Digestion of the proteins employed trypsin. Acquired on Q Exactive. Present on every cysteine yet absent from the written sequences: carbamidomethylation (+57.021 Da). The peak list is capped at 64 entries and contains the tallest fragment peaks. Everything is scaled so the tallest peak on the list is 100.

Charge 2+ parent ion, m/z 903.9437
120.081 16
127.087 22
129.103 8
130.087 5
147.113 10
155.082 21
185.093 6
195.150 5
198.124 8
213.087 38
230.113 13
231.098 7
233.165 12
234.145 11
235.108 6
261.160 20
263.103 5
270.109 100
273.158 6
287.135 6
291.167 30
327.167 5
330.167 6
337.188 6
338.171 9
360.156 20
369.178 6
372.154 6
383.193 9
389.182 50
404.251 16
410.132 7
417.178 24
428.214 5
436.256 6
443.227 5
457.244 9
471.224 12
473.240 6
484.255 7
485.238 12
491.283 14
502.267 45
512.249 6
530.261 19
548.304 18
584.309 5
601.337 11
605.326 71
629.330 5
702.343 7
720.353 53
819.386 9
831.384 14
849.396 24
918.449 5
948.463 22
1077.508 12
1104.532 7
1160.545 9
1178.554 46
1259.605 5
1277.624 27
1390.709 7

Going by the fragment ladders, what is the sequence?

Precursor m/z 903.9437 at 2+ works out to 1805.873 Da neutral mass.

y series (read from the C-terminus; start 19.018, water plus a proton):
y1 147.113: +128.095 = K
y2 234.145: +87.032 = S
y3 291.167: +57.022 = G
y4 404.251: +113.084 = L/I
y5 491.283: +87.032 = S
y6 548.304: +57.021 = G
y7 605.326: +57.022 = G
y8 720.353: +115.027 = perhaps D
y9 849.396: +129.043 = E
y10 948.463: +99.067 = V
y11 1077.508: +129.045 = E
y12 1178.554: +101.046 = T
y13 1277.624: +99.070 = V
y14 1390.709: +113.085 = L/I
MH+ - last y ion: 416.17 = a gap that this step does not resolve

The b ions, taken from the N-terminus, build up from a proton (1.007):
b2 155.082: +154.075 = a gap that fits G + P (order open)
b3 270.109: +115.027 = D
b4 417.178: +147.069 = F
b5 530.261: +113.083 = L/I
b6 629.330: +99.069 = V

The steps fix {154.075}DFLVTEVE{115.027}GGSLGSK, where a mass stands for residues that they leave open. L stands for leucine or isoleucine, which have the same mass.

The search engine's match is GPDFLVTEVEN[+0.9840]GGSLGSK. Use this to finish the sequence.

GP weighs 154.074, for the gap of 154.075.
N[+0.9840] weighs 115.027, for the gap of 115.027.
Peptide mass: 1805.868 Da (calculated).

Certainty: high
What each peak is:
mz,ion
147.113,y1
234.145,y2
291.167,y3
404.251,y4
491.283,y5
548.304,y6
605.326,y7
720.353,y8
849.396,y9
948.463,y10
1077.508,y11
1178.554,y12
1277.624,y13
1390.709,y14
155.082,b2
270.109,b3
417.178,b4
530.261,b5
629.330,b6
129.103,y1-H2O
130.087,y1-NH3
273.158,y3-H2O
702.343,y8-H2O
831.384,y9-H2O
1160.545,y12-H2O
1259.605,y13-H2O
512.249,b5-H2O
127.087,a2
389.182,a4
502.267,a5
601.337,a6
185.093,internal PD-CO
213.087,internal PD
231.098,internal TE
233.165,internal FL-CO
235.108,internal DF-CO
261.160,internal FL
263.103,internal DF
330.167,internal VTE
360.156,internal PDF
473.240,internal PDFL
120.081,imm F